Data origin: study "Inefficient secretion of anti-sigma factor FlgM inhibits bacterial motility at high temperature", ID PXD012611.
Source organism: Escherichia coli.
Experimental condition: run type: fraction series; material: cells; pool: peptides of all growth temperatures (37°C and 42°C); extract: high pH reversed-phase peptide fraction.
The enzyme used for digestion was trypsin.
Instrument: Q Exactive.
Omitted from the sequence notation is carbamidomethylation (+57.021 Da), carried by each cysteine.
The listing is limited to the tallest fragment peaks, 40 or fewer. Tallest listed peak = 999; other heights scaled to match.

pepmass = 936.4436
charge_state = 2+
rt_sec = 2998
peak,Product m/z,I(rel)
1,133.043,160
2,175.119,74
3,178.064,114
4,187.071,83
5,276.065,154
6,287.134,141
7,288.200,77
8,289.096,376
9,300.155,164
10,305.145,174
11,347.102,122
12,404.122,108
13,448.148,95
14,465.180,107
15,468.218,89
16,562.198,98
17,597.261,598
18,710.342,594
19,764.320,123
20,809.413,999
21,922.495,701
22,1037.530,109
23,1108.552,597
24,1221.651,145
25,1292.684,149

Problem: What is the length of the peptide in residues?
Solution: It has 18 residues.

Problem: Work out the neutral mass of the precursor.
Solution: It is 1870.873 Da, since (m/z − 1.00728) × 2 gives that value.

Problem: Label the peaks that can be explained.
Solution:
305.15	y3
465.18	y4
764.32	y7
468.22	b5
597.26	b6
710.34	b7
809.41	b8
922.50	b9
1037.53	b10
1108.55	b11
1221.65	b12
1292.68	b13
287.13	y3-18
448.15	y4-17
562.20	y5-18
187.07	internal N(deam)A
276.07	internal DC
289.10	internal CQ
300.16	internal LN(deam)A
347.10	internal ADC
404.12	internal DCQ
133.04	imm C(cam)

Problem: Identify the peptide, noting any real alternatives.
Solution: SGVSHELVLN(deam)AIADCQSA
Probability: 0.98

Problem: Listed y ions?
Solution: y3, y4 and y7.

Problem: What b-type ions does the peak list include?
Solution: b5, b6, b7, b8, b9, b10, b11, b12 and b13.

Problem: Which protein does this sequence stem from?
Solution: 3-dehydroquinate synthase (aroB, Q8X824), residues 345 to 362.